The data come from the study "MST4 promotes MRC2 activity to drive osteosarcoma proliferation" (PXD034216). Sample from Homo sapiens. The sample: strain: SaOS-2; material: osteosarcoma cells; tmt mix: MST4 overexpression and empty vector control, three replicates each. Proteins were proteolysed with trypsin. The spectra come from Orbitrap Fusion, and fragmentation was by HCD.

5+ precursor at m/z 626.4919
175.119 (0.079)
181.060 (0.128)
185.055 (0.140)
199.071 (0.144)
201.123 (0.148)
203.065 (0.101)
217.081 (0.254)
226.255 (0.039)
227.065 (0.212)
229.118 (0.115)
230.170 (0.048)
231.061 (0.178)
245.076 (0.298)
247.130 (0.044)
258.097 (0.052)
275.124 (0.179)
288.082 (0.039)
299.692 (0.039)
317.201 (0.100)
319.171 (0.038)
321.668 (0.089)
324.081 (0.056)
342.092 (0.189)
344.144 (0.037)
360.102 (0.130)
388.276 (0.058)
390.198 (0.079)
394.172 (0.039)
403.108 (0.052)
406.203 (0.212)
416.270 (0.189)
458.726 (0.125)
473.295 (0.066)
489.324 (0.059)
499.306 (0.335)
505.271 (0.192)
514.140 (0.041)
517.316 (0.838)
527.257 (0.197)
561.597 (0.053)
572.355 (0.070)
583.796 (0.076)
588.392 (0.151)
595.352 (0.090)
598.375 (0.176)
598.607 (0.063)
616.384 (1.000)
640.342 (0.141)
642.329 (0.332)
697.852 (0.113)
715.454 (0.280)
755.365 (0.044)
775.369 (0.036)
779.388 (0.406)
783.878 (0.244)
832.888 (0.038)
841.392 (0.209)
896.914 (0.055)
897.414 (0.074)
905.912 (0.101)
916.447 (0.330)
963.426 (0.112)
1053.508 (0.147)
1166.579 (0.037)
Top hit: (tmt)-SVTVVEDDEDEDGDDLLHHHHVSGSR
Confidence: 99%
Modifications: a TMT 6/10/11-plex tag on the N-terminus; Molecular formula: C126[13C]4H199N38[15N]O51; Monoisotopic mass: 3127.4282 Da; Error: -1.6 ppm; Bonds covered: 21 of 25; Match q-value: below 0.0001; From protein: Isoform C of Prelamin-A/C (LMNA, P02545-2); Location: 546-571; Neutral mass: 3127.423 Da
Marked peaks: y1 at 175.119 | internal VT at 201.123 | internal DD-28 at 203.065 | internal ED-28 at 217.081 | internal ED-18 at 227.065 | internal VE at 229.118 | tag ion at 230.170 | internal DD at 231.061 | internal ED at 245.076 | internal HH-28 at 247.130 | internal HH at 275.124 | internal DGD at 288.082 | b1 at 317.201 | y3 at 319.171 | y6(2+) at 321.668 | internal EDD-18 at 342.092 | internal VED at 344.144 | internal EDD at 360.102 | a2 at 388.276 | y7(2+) at 390.198 | internal DGDD at 403.108 | y4 at 406.203 | b2 at 416.270 | y8(2+) at 458.726 | a3 at 489.324 | b3-18 at 499.306 | y5 at 505.271 | b3 at 517.316 | y9(2+) at 527.257 | y10(2+) at 583.796 | a4 at 588.392 | b4-18 at 598.375 | b4 at 616.384 | y11(2+) at 640.342 | y6 at 642.329 | y12(2+) at 697.852 | b5 at 715.454 | y13(2+) at 755.365 | y14-17(2+) at 775.369 | y7 at 779.388 | y14(2+) at 783.878 | y15(2+) at 841.392 | y16-18(2+) at 896.914 | y16-18(2+) iso1 at 897.414 | y16(2+) at 905.912 | y8 at 916.447 | y17(2+) at 963.426 | y9 at 1053.508 | y10 at 1166.579